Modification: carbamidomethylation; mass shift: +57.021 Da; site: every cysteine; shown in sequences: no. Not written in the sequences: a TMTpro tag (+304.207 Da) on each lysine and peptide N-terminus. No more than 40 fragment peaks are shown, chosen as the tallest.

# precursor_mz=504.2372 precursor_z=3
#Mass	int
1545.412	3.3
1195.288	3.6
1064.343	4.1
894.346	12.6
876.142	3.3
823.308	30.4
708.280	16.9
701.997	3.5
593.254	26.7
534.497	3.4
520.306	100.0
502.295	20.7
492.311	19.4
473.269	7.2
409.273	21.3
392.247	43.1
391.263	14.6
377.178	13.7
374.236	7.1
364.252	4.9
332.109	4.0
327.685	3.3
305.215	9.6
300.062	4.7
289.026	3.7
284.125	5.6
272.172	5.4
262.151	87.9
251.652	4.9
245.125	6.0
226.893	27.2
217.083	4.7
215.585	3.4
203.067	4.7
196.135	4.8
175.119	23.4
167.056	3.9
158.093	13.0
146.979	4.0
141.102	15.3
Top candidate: SQPADDSEDSR - 99%
Error: +2.0 ppm | Intensity explained: 75% | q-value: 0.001 | Observed mass: 1509.690 Da
Interpreted peaks:
520.31,b2+
262.15,y2+
392.25,b1+
823.31,y7+
593.25,y5+
175.12,y1+
502.30,b2-H2O+
492.31,a2+
708.28,y6+
377.18,y3+
158.09,y1-NH3+
894.35,y8+
305.22,cleaved tag
245.13,y2-NH3+
284.13,PAD internal
364.25,a1+
203.07,DS internal
217.08,SE internal
332.11,DSE internal

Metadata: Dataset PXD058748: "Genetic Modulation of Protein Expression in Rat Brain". This sample is of Rattus norvegicus origin. Experimental condition: material: whole brain. The protease used was trypsin. Note that the data were acquired on Orbitrap Fusion with HCD fragmentation.